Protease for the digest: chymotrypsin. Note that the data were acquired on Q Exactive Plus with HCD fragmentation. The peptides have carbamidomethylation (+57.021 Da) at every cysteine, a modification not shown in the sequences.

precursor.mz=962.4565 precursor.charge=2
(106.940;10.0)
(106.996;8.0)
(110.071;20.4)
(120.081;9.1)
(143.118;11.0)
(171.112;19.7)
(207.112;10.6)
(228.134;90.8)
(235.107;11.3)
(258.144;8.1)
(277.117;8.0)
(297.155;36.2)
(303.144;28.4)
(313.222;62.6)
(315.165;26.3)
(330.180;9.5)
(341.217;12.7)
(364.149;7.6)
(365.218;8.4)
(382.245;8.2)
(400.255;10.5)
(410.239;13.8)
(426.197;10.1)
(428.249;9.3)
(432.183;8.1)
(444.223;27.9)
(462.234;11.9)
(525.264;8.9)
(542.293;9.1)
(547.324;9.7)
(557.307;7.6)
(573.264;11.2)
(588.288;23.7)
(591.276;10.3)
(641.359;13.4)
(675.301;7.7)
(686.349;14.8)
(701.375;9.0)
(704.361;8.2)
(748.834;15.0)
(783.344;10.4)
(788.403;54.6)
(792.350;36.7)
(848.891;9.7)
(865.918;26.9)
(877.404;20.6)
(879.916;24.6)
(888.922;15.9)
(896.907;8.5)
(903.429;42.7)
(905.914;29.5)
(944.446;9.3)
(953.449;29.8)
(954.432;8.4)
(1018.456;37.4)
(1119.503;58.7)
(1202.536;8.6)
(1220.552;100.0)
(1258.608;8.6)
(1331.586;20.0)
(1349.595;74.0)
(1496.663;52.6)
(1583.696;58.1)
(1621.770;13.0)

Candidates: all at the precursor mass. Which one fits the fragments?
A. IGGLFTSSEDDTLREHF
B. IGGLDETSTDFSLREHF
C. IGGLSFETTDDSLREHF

Choice C, IGGLSFETTDDSLREHF. Matching the b and y ions to the spectrum gives 14 for A, 16 for B and 25 for C.

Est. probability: 0.99
Assignments:
m/z 1220.552: y10
m/z 228.134: b3
m/z 1349.595: y11
m/z 313.222: a4
m/z 1119.503: y9
m/z 1583.696: y13
m/z 788.403: y6
m/z 1496.663: y12
m/z 903.429: y7
m/z 1018.456: y8
m/z 792.350: y13(2+)
m/z 953.449: precursor-H2O(2+)
m/z 905.914: y16(2+)
m/z 303.144: y2
m/z 315.165: int GGLS
m/z 879.916: b16(2+)
m/z 588.288: y4
m/z 877.404: y15(2+)
m/z 110.071: imm H
m/z 1331.586: y11-H2O
m/z 171.112: b2
m/z 748.834: y12(2+)
m/z 686.349: b7-H2O
m/z 410.239: b5-H2O
m/z 1621.770: b15
m/z 341.217: b4
m/z 235.107: int SF
m/z 143.118: a2
m/z 207.112: int SF-CO
m/z 400.255: a5
m/z 783.344: y13-H2O(2+)
m/z 848.891: y14(2+)
m/z 428.249: b5
m/z 120.081: imm F
m/z 701.375: y5
m/z 1202.536: y10-H2O
m/z 896.907: y16-H2O(2+)
m/z 704.361: b7
m/z 432.183: y3
m/z 258.144: int GLS
m/z 277.117: int FE
m/z 675.301: y11(2+)
m/z 364.149: int SFE
m/z 557.307: b6-H2O